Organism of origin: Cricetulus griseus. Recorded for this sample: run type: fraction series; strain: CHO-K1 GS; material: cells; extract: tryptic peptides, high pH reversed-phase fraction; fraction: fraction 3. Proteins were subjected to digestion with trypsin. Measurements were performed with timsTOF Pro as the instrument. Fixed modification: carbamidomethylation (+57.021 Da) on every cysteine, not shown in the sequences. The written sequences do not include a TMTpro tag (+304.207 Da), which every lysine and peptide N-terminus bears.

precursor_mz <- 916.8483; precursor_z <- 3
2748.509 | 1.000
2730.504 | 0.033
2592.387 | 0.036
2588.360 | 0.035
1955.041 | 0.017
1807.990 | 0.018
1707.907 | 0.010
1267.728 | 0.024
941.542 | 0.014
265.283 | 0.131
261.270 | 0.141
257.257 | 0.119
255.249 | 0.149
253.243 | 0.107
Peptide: GVVDCKPGEASVFQQSK - tentative
Fragment matches: 941.542 -> y5; 1267.728 -> b6; 1807.990 -> b12; 1955.041 -> b13; 2748.509 -> precursor